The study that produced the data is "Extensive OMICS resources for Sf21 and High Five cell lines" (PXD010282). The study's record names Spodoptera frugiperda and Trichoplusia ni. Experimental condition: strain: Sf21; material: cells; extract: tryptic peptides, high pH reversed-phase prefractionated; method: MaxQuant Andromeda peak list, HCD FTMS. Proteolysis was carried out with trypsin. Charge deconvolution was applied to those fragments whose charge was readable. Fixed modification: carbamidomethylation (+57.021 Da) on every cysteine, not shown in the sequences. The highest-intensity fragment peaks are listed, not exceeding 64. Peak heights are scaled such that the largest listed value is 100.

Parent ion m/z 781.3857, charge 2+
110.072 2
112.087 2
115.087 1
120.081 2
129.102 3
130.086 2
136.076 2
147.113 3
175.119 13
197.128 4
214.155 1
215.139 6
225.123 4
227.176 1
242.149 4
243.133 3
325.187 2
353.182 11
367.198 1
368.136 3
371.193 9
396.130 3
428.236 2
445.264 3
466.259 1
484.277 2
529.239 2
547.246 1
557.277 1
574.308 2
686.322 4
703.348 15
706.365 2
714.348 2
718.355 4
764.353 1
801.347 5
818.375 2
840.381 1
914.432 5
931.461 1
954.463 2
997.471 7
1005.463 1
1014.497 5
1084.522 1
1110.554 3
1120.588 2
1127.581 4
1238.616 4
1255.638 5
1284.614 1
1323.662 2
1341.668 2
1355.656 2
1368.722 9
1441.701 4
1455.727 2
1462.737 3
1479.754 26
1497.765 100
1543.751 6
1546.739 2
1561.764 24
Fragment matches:
1561.764  parent
703.348  y5
175.119  y1
353.182  b3-H2O
371.193  b3
1368.722  y11-CH4SO
215.139  a2
914.432  y7-NH3
801.347  y6-NH3
1014.497  y8-CH4SO
1255.638  y10-CH4SO
225.123  b2-H2O
686.322  y5-NH3
1127.581  y9-CH4SO
243.133  b2
445.264  y3
112.087  R-NH3 immonium
818.375  y6
529.239  internal EENR
574.308  y4
1323.662  b11-CH4SO
484.277  b4
428.236  y3-NH3
557.277  y4-NH3
931.461  y7
Hits: {"ELQLM(+15.99)IDEENRR": "very high"}
Modifications: oxidation on M5 | Formula: C63H108N20O24S | Error: +0.2 ppm | Explained intensity: 39% | Bonds covered: 9 of 11 | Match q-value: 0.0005 | Order taken from the database: E1-L2, N10-R11